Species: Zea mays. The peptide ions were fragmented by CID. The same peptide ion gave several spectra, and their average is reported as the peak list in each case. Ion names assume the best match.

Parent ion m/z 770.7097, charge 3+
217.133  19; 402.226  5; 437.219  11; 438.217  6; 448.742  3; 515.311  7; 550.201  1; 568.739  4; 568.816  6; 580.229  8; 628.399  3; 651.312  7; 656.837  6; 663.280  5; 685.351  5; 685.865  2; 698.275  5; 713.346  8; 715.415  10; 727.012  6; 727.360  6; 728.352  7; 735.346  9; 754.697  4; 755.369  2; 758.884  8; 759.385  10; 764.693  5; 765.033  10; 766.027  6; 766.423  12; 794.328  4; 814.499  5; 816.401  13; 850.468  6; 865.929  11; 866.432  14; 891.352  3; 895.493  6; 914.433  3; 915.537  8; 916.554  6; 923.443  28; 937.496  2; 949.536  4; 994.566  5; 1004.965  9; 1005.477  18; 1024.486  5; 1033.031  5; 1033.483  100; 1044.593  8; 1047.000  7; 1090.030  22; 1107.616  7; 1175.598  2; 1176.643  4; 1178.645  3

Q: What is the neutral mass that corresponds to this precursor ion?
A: 2309.107 Da, which is the difference m/z − 1.00728 multiplied by 3.

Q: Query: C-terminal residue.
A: Lysine [K].

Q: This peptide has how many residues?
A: 21 amino acid residues.

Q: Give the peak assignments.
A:
402.226 → y4
515.311 → y5 +I
628.399 → y6 +L
715.415 → y7 +S
814.499 → y8 +V
915.537 → y9 +T
1044.593 → y10 +E
1175.598 → y11 +M
656.837 → y12++ +H
685.351 → y13++ +G
758.884 → y14++ +F
816.401 → y15++ +D
865.929 → y16++ +V
923.443 → y17++ +D
1004.965 → y18++ +Y
1033.483 → y19++ +G
1090.030 → y20++ +L
727.012 → y20+++
580.229 → b5
794.328 → b7 +VD
698.275 → b12++
914.433 → y17-H2O++
1024.486 → y19-H2O++
217.133 → a2
764.693 → precursor-H2O+++
765.033 → precursor-NH3+++
759.385 → y14++ isotope
866.432 → y16++ isotope
916.554 → y9 isotope
1005.477 → y18++ isotope

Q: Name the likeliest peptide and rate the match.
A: MLGYDVDFGHMETVSLISAPK 99%